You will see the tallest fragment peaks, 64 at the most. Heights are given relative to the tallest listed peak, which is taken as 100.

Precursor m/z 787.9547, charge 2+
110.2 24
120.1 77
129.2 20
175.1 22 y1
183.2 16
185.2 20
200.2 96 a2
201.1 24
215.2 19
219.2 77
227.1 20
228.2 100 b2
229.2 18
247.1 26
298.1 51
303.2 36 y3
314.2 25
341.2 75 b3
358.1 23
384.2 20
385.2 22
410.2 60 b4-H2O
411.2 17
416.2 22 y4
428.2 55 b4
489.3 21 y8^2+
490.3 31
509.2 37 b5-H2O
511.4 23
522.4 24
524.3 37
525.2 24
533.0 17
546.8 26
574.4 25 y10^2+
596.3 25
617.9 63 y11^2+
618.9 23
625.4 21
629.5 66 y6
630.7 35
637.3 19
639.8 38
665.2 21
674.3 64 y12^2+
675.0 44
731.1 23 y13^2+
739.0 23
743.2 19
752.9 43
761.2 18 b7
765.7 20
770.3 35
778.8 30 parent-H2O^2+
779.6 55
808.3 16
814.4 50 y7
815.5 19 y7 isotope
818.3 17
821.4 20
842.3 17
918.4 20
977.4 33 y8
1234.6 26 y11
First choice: NLLSVAYK[Carbamidomethyl]NVIGAR
Certainty: highly likely
Modified residues: carbamidomethylation on K8
Monoisotopic mass: 1573.8940 Da
Precursor error: +0.5 ppm
Explained intensity: 44%
Bond coverage: 10 of 13
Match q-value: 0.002

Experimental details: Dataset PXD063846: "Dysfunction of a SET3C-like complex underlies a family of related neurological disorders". The biological source of the sample is Mus musculus. Experimental condition: material: cells; treatment: bait: wild-type EGFP-ANKRD11. The sample was digested using trypsin. Ion dissociation was performed by HCD. Fragments were measured at unit resolution, so match them within 0.5 m/z.